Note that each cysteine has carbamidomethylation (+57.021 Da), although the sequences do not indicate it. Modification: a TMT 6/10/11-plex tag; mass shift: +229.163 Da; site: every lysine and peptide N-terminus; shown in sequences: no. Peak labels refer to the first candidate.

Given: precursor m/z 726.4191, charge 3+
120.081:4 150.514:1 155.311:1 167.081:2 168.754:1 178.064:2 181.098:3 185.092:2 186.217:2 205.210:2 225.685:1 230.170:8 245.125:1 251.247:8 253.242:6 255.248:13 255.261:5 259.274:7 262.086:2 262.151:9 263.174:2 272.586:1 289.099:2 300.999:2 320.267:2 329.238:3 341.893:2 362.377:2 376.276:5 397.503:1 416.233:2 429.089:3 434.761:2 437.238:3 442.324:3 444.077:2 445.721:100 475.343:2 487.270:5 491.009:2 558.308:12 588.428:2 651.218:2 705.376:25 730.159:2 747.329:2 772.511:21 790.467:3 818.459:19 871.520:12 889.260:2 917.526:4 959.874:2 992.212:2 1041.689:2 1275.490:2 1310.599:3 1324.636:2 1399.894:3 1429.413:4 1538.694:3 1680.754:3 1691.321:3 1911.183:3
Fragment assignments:
m/z 120.081: Imm-F
m/z 230.170: cleaved tag
m/z 376.276: y1
m/z 416.233: b2
m/z 475.343: y2
m/z 487.270: b3
m/z 558.308: b4
m/z 588.428: y3
m/z 705.376: b5
m/z 772.511: y5
m/z 790.467: a6
m/z 818.459: b6
m/z 917.526: b7
Top hit: DAAAFLVTCQVPSLVK, 0.99
PTMs: only the fixed ones
Chemical formula: C93[13C]8H167N21[15N]2O27S
Precursor mass error: +1.1 ppm
Intensity explained: 31%
Cleavages seen: 10 of 15
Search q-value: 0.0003
Observed mass: 2176.235 Da

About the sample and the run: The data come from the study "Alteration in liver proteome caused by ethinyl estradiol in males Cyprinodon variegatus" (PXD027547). The biological source of the sample is Cyprinodon variegatus. Recorded for this sample: run type: fraction series; material: liver; sex: male; TMT mix: 5 ethinyl estradiol 100 ng/L pools and 5 solvent control (DMSO) pools; time: 7 days exposure. Digestion enzyme: trypsin. Tandem mass spectra were obtained on LTQ Orbitrap Elite.